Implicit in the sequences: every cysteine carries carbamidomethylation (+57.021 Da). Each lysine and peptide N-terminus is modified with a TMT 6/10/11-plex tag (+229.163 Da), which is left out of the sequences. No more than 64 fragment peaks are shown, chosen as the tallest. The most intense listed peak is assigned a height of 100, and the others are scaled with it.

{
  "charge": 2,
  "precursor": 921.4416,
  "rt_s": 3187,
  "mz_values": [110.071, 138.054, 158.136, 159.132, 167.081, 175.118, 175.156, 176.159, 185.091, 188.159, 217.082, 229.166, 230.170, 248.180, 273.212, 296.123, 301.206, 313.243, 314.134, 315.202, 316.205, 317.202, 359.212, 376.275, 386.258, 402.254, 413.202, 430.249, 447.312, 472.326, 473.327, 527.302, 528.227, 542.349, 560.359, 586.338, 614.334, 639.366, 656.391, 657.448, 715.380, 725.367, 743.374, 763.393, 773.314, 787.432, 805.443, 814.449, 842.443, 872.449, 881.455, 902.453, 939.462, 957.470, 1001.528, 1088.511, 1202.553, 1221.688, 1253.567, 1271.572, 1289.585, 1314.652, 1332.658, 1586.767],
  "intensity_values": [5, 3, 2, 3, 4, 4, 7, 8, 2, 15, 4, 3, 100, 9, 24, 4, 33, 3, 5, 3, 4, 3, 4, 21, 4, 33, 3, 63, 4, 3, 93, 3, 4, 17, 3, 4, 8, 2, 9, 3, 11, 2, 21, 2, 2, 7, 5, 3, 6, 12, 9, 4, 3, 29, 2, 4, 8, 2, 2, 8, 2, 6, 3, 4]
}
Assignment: AEPSEVDMNS[Phospho]PK
How sure: 99%
Modified residues: phosphorylation on S10; Mass error: +0.1 ppm; Backbone bonds with an ion: 11 of 11; Protein match: Nucleolar RNA helicase 2 (DDX21, Q9NR30); Taxon: Homo sapiens; Precursor neutral mass: 1840.869 Da
Ions assigned:
167.081	int. PS-H2O
185.091	int. PS
217.082	int. SE
230.170	tag ion
273.212	a1+
296.123	int. EPS-H2O
301.206	b1+
314.134	int. EPS
376.275	y1+
402.254	a2+
413.202	int. PSEV
430.249	b2+
473.327	y2+
527.302	b3+
528.227	int. PSEVD
542.349	y3-H3PO4+
586.338	a4+
614.334	b4+
656.391	y4-H3PO4+
715.380	a5+
725.367	b5-H2O+
743.374	b5+
787.432	y5-H3PO4+
814.449	a6+
842.443	b6+
872.449	prec-H3PO4++
902.453	y6-H3PO4+
939.462	b7-H2O+
957.470	b7+
1001.528	y7-H3PO4+
1088.511	b8+
1202.553	b9+
1271.572	b10-H3PO4+
1314.652	y10-H3PO4+

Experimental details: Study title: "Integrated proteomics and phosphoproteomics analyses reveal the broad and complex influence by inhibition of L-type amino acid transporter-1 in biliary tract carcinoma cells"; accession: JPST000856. The biological source of the sample is Homo sapiens. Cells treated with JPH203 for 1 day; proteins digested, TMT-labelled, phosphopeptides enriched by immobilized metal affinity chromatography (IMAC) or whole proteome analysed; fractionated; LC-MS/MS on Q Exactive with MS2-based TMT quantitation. The proteins had been digested by trypsin. For these measurements the instrument was Q Exactive.